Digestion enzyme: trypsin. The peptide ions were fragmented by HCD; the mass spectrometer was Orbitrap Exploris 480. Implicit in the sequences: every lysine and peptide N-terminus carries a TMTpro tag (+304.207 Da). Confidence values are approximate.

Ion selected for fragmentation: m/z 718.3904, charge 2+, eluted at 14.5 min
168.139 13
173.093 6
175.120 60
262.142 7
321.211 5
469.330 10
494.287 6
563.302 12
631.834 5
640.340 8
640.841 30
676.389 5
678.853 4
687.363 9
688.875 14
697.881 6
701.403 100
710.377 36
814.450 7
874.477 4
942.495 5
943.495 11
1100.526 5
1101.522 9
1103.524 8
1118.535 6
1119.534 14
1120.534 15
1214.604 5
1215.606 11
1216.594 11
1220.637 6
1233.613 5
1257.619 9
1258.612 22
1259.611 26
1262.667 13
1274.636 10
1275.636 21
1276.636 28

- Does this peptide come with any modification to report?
  No modifications to list.

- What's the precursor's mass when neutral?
  It is 1434.766 Da, since (m/z − 1.00728) × 2 gives that value.

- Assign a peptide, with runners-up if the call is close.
  #1 EEIHEYRR - 95%

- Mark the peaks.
  y1 175.120
b2 563.302
y3 494.287
b5 942.495
b3 676.389

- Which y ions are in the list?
  y1 and y3.

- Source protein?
  Alpha-internexin (Ina, P46660), residues 310 to 317.

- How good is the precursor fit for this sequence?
  The m/z should be 718.3843 in theory, so the error is +8.5 ppm.